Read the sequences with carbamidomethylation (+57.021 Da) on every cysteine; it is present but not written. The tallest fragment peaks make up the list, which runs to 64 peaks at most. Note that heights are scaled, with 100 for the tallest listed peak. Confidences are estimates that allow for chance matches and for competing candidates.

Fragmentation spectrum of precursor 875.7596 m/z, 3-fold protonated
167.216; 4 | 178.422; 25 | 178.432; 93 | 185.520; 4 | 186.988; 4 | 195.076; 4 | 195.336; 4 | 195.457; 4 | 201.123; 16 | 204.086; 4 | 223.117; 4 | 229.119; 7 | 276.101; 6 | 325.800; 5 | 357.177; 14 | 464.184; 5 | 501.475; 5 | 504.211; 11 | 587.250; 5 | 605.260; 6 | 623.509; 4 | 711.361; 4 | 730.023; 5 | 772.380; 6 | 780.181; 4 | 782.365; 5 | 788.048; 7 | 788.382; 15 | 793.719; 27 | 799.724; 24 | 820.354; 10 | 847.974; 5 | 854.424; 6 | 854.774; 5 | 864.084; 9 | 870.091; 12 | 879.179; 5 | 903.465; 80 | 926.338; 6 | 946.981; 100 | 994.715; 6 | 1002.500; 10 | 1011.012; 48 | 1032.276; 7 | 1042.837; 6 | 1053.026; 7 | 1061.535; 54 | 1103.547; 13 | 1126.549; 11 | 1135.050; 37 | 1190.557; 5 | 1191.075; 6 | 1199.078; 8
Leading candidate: DIQM(+15.99)TQTPSSLSASLGDRVSISCR
Conf.: very likely, 90%
Modified residues: oxidation on M4
Chemical formula: C105H181N33O41S2
Theoretical neutral mass: 2624.2534 Da
Error: +1.4 ppm
Bonds covered: 5 of 23
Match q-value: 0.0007
Precursor neutral mass: 2624.257 Da
Fragment annotation: {"946.981": "y18 2+", "1011.012": "y19 2+", "1061.535": "y20 2+", "1135.050": "y21 2+", "1199.078": "y22 2+", "799.724": "y22 3+", "229.119": "b2", "357.177": "b3", "504.211": "b4", "605.260": "b5", "1053.026": "y20-NH3 2+", "1190.557": "y22-NH3 2+", "587.250": "b5-H2O", "201.123": "a2", "854.424": "parent-CH4SO 3+", "870.091": "parent-NH3 3+", "276.101": "internal-QM(+15.99)"}

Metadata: The sample analysed here came from Homo sapiens. Conditions of this sample: material: synovial fluid, immunoprecipitated; clinical group: rheumatoid arthritis. Protease: trypsin. For these measurements the instrument was Orbitrap Fusion Lumos and fragmentation was done by HCD.